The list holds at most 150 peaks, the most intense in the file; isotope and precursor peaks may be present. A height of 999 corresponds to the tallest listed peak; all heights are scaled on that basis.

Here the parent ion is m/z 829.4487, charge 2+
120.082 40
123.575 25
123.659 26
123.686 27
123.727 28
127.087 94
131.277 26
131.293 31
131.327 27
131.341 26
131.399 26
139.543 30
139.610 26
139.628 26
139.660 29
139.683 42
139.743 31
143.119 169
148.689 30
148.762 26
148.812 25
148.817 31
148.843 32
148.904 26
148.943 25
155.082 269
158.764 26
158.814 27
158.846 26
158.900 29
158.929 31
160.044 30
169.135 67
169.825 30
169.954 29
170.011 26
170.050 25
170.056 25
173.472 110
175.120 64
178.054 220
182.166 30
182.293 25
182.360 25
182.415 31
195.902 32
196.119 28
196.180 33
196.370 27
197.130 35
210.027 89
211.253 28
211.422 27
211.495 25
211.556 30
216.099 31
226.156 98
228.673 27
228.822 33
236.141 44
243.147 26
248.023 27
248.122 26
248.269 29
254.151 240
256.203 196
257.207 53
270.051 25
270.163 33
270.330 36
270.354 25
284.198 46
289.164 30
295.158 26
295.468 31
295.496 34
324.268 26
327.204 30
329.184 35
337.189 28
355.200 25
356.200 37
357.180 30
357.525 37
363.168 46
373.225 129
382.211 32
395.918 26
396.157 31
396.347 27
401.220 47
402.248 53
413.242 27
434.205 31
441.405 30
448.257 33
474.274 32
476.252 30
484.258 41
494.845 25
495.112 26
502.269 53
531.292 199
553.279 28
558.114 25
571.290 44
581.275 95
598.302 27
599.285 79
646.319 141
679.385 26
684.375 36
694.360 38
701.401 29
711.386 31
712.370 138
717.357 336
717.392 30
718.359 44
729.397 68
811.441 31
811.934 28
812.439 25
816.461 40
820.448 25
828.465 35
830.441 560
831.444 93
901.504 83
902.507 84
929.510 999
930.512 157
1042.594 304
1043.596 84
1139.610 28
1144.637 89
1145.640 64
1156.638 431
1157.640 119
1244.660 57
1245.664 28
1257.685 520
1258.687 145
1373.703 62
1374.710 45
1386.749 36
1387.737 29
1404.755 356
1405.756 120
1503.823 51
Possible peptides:
1. GPVFTNIVLADEINR [99%]
Modifications: none | Molecular formula: C74H120N20O23 | Explained intensity: 57% | Bonds covered: 12 of 14 | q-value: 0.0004 | Source protein: MoxR-like ATPase in aerotolerance operon (KsCSTR_19160, Q1Q2G9) | Taxon: Kuenenia stuttgartiensis | Order not shown by the fragments: G1-P2, V8-L9
Assigned peaks:
m/z 175.120: y1 +R
m/z 289.164: y2 +N
m/z 402.248: y3 +I
m/z 531.292: y4 +E
m/z 646.319: y5 +D
m/z 717.357: y6 +A
m/z 929.510: y8 +VL
m/z 1042.594: y9 +I
m/z 1156.638: y10 +N
m/z 1257.685: y11 +T
m/z 1404.755: y12 +F
m/z 1503.823: y13 +V
m/z 155.082: b2 +GP
m/z 254.151: b3 +V
m/z 401.220: b4 +F
m/z 502.269: b5 +T
m/z 729.397: b7 +NI
m/z 1139.610: y10-NH3
m/z 1386.749: y12-H2O
m/z 236.141: b3-H2O
m/z 484.258: b5-H2O
m/z 598.302: b6-H2O
m/z 599.285: b6-NH3
m/z 711.386: b7-H2O
m/z 712.370: b7-NH3
m/z 811.441: b8-NH3
m/z 127.087: a2
m/z 226.156: a3
m/z 373.225: a4
m/z 474.274: a5
m/z 701.401: a7
m/z 820.448: precursor-H2O^2+
m/z 169.135: internal PV-CO
m/z 197.130: internal PV
m/z 216.099: internal TN
m/z 284.198: internal VLA
m/z 327.204: internal NIV
m/z 329.184: internal TNI
m/z 357.180: internal EIN
m/z 363.168: internal FTN
m/z 476.252: internal FTNI
m/z 120.082: F immonium
m/z 718.359: y6 M+1
m/z 812.439: b8-NH3 M+1
m/z 930.512: y8 M+1
m/z 1043.596: y9 M+1
m/z 1157.640: y10 M+1
m/z 1258.687: y11 M+1
m/z 1405.756: y12 M+1

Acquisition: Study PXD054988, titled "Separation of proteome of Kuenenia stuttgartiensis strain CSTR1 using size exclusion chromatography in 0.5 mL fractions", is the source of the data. organism=Candidatus Kuenenia stuttgartensis. The proteins were cleaved with trypsin. These are HCD spectra acquired on Orbitrap Fusion.